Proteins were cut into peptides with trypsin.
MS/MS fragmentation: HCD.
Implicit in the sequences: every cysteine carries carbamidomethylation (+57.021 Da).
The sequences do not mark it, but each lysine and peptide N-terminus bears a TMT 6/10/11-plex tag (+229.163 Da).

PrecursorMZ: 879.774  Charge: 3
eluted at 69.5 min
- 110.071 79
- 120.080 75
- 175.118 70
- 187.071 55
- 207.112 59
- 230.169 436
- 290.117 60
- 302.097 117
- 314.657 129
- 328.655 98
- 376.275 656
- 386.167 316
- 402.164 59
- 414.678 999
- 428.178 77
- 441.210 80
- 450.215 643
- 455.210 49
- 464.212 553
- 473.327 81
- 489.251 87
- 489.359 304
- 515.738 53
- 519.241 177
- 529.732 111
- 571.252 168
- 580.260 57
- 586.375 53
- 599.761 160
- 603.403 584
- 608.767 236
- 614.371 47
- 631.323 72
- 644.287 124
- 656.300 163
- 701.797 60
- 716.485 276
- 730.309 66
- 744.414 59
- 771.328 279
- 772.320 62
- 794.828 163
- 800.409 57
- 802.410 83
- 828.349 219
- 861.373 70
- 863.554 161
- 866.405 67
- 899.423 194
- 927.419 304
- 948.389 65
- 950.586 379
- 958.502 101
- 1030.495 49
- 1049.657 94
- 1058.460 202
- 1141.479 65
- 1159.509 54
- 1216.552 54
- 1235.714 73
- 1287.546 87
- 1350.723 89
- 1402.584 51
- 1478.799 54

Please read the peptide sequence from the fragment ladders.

The precursor ion at m/z 879.774 carries charge 3+, so its neutral mass is 2636.300 Da.

y series, C-terminal end first, starting from the mass of water plus a proton (19.018):
y1 376.275: +357.257 = K(+229.16)
y2 489.359: +113.084 = L/I
y3 603.403: +114.044 = N
y4 716.485: +113.082 = L/I
y5 863.554: +147.069 = F
y6 950.586: +87.032 = S
y7 1049.657: +99.071 = V
y9 1235.714: +186.057 = a gap that could be A + D, or E + G
y? 1478.799: +243.085 = a gap that could be D + Q, or E + N, or G + W
Beyond the last y ion, up to the whole peptide (MH+): 1158.51 = an unassigned stretch

b series, N-terminal residue first, counted from a proton (1.007):
b2 519.241: +518.234 = a gap that could be C(+57.02) + E, after taking off the terminal +229.16
b3 656.300: +137.059 = H
b4 771.328: +115.028 = D
b5 828.349: +57.021 = G
b6 927.419: +99.070 = V
b7 1058.460: +131.041 = M
b8 1159.509: +101.049 = T
b? 1402.584: +243.075 = a gap that could be D + Q, or E + N

The steps fix (518.234 Da)HDGVMT(243.075 Da)(186.057 Da)VSFLNLK, where a mass stands for residues that they leave open. Any L could be I.

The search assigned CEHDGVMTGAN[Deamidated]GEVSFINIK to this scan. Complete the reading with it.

[TMT6plex]-C[Carbamidomethyl]E weighs 518.236, for the gap of 518.234.
GAN[Deamidated] weighs 243.086, for the gap of 243.075.
GE weighs 186.064, for the gap of 186.057.
Its calculated mass is 2636.298 Da, and the precursor gives 2636.300.

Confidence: 99%
Identified fragments:
414.68: b5^2+
376.28: y1
603.40: y3
464.21: b6^2+
230.17: intact tag
950.59: y6
386.17: b4^2+
489.36: y2
927.42: b6
771.33: b4
716.49: y4
608.77: b9^2+
828.35: b5
1058.46: b7
899.42: a6
519.24: b2
571.25: b8-H2O^2+
656.30: b3
794.83: b13^2+
863.55: y5
599.76: b9-H2O^2+
644.29: b10^2+
302.10: int N[Deamidated]GE
529.73: b7^2+
328.66: b3^2+
1049.66: y7
110.07: imm(H)
120.08: imm(F)
1235.71: y9
730.31: b12^2+
701.80: b11^2+
290.12: int MTG
580.26: b8^2+
187.07: int AN[Deamidated]
1159.51: b8
1478.80: y12
586.38: y3-NH3
1402.58: b11
455.21: b6-H2O^2+